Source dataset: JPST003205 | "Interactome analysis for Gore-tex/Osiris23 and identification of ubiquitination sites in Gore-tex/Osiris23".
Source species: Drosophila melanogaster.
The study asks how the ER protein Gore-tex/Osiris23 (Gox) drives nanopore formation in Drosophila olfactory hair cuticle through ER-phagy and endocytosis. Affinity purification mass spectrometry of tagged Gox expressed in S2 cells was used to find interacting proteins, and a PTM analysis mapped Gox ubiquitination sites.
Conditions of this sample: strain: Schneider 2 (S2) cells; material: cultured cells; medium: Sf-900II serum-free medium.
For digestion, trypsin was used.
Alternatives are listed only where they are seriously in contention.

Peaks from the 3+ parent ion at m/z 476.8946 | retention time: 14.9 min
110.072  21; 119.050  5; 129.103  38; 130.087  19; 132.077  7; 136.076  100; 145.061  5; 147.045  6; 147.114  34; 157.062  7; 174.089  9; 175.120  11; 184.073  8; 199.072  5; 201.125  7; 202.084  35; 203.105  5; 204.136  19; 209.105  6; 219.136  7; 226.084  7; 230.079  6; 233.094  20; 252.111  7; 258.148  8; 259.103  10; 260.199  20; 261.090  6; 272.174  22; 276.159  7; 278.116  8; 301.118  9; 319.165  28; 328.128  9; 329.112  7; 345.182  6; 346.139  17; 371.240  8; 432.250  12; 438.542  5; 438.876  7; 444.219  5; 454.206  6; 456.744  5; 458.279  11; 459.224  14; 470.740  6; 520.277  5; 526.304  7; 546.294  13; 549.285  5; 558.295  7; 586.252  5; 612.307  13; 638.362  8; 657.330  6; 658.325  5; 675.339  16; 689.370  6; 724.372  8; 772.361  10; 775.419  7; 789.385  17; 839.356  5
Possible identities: {"NQM[Oxidation]VNHYHEIK": "99%"}
Modified residues: oxidation on M3 | Formula: C61H93N19O19S | Theoretical neutral mass: 1427.6616 Da | Error: +0.3 ppm | Bonds covered: 6 of 10 | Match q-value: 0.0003 | Source protein: Eukaryotic translation initiation factor 3 subunit A (eIF3a, Q9VN25) | Taxon: Drosophila melanogaster | Measured neutral mass: 1427.662 Da | Residues whose order the peaks leave open: N1-M3, N5-H6, H8-E9
Peaks accounted for:
110.072  21 (Imm-H); 119.050  5 (?); 129.103  38 (y1-18); 130.087  19 (y1-17); 132.077  7 (?); 136.076  100 (Imm-Y); 145.061  5 (?); 147.045  6 (?); 147.114  34 (y1); 157.062  7 (?); 174.089  9 (?); 175.120  11 (?); 184.073  8 (?); 199.072  5 (?); 201.125  7 (?); 202.084  35 (?); 203.105  5 (?); 204.136  19 (?); 209.105  6 (?); 219.136  7 (?); 226.084  7 (b2-17); 230.079  6 (?); 233.094  20 (?); 252.111  7 (?); 258.148  8 (?); 259.103  10 (?); 260.199  20 (y2); 261.090  6 (?); 272.174  22 (?); 276.159  7 (?); 278.116  8 (?); 301.118  9 (?); 319.165  28 (?); 328.128  9 (?); 329.112  7 (?); 345.182  6 (?); 346.139  17 (?); 371.240  8 (?); 432.250  12 (?); 438.542  5 (?); 438.876  7 (?); 444.219  5 (?); 454.206  6 (?); 456.744  5 (?); 458.279  11 (?); 459.224  14 (?); 470.740  6 (y7(2+)); 520.277  5 (y8(2+)); 526.304  7 (y4); 546.294  13 (?); 549.285  5 (?); 558.295  7 (?); 586.252  5 (?); 612.307  13 (?); 638.362  8 (?); 657.330  6 (?); 658.325  5 (?); 675.339  16 (?); 689.370  6 (y5); 724.372  8 (?); 772.361  10 (?); 775.419  7 (?); 789.385  17 (?); 839.356  5 (?)